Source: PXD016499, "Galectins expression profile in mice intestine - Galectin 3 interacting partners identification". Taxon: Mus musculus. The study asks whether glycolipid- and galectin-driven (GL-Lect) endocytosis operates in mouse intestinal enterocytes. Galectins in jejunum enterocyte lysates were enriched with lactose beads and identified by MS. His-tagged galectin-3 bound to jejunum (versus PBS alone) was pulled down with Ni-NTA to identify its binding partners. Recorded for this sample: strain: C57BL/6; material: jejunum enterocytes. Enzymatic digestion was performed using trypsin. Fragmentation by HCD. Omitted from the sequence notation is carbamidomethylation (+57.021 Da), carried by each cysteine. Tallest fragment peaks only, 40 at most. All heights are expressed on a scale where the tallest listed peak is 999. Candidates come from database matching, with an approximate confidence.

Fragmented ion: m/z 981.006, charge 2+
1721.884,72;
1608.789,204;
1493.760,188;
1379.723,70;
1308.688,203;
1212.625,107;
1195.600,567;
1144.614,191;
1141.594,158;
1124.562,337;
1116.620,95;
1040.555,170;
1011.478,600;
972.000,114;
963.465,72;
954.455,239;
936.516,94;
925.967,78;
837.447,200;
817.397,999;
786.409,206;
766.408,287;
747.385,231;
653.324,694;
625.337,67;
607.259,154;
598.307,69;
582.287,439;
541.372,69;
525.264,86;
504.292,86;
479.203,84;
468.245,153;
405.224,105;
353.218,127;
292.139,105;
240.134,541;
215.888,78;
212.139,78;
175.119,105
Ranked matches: {"(+26.02)-VNIDGGAIALGHPLGASGCR": 0.90}
PTMs: an acetaldehyde adduct on the N-terminus
Explained intensity: 86%
Backbone bonds with an ion: 14 of 19
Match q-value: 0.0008
Protein: Acetyl-CoA acetyltransferase, cytosolic (Acat2, Q8CAY6)
Residues: 342-361
Protein's organism: Mus musculus
Order not shown by the fragments: V1-N2, P13-L14, G15-A16, S17-C19
Peaks accounted for: 817.397 is y8, 653.324 is b7, 1011.478 is y10, 1195.600 is y12, 240.134 is b2, 582.287 is b6, 1124.562 is y11, 766.408 is b8, 954.455 is y9, 747.385 is y16++, 1608.789 is y17, 1308.688 is y13, 837.447 is b9, 1144.614 is b12, 1493.760 is y16, 607.259 is y6, 468.245 is b4, 353.218 is b3, 972.000 is parent-H2O++, 292.139 is int. GHP, 405.224 is int. LGHP, 175.119 is y1, 1116.620 is a12, 525.264 is b5, 479.203 is y4, 212.139 is a2, 1721.884 is y18, 1379.723 is y14, 598.307 is y12++